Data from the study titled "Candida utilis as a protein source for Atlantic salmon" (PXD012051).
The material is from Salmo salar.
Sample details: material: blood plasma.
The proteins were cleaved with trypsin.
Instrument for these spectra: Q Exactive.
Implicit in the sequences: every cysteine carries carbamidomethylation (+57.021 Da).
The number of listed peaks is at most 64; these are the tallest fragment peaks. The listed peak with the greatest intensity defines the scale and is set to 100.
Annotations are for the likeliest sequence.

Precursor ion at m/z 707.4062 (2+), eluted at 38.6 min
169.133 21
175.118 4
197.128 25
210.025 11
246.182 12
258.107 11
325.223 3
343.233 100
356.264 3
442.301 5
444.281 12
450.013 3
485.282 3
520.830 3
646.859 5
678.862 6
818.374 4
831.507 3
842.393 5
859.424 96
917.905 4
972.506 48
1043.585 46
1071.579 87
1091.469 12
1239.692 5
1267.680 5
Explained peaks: {"343.233": "y3", "859.424": "b8", "1071.579": "b10", "972.506": "b9", "1043.585": "a10", "197.128": "int VP", "169.133": "int VP-CO", "246.182": "y2", "442.301": "y4", "1239.692": "y12-H2O", "842.393": "b8-NH3", "485.282": "b4", "325.223": "y3-H2O"}
Possible peptides:
  RTVQGTTDIVPVK	99%
Calculated mass: 1412.7987 Da
Mass error: -0.6 ppm
Backbone bonds with an ion: 5 of 12
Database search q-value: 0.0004
Protein match: LOW QUALITY PROTEIN: complement factor I (cfi, A0ABM3EF61)
Location: 504-516